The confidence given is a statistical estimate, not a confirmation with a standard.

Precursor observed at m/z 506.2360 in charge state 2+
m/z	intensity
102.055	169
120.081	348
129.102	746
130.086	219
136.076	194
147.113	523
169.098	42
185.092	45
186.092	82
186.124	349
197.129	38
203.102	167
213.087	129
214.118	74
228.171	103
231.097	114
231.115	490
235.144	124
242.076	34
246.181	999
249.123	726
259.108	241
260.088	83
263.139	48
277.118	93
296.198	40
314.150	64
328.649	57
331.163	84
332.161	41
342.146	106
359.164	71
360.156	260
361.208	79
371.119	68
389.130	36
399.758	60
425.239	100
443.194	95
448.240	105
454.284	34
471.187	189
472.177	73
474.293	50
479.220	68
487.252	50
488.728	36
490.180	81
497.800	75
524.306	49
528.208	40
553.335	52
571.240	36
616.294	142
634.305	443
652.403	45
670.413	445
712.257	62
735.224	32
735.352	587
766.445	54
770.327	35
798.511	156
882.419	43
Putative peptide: EFTEGSDVK
ID confidence: near certain
Modifications: none | Calculated mass: 1010.4557 Da | Precursor error: +1.8 ppm | Explained intensity: 62% | Species: Burkholderia thailandensis | Precursor neutral mass: 1010.457 Da | Order taken from the database: E4-G5
Ions assigned:
m/z 246.181: y2
m/z 129.102: y1-H2O
m/z 249.123: a2
m/z 735.352: y7
m/z 147.113: y1
m/z 634.305: y6
m/z 120.081: imm. F
m/z 360.156: b3-H2O
m/z 259.108: b2-H2O
m/z 130.086: y1-NH3
m/z 102.055: a1
m/z 203.102: TE-CO internal
m/z 616.294: y6-H2O
m/z 213.087: TE-H2O internal
m/z 231.097: TE internal
m/z 448.240: y4
m/z 228.171: y2-H2O
m/z 277.118: b2
m/z 260.088: GSD internal
m/z 361.208: y3
m/z 487.252: y5-H2O
m/z 882.419: y8
m/z 389.130: EGSD internal
m/z 242.076: GSD-H2O internal

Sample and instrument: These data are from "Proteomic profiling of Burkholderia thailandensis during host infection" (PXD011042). The study covers Homo sapiens and Burkholderia thailandensis. The study applies BONCAT labelling (azidonorleucine incorporated through an engineered methionyl-tRNA synthetase, then biotin click chemistry and streptavidin enrichment) to Burkholderia thailandensis. It profiles the bacterial proteome during infection of A549 human lung epithelial cells and compares it with bacterial monoculture in LB. Input lysates and enriched eluates were analysed, with three biological replicates per condition for the quantitative comparison. Sample conditions: extract: total lysate (input); fraction: gel band 9. Digestion protease: trypsin. MS used: Q Exactive.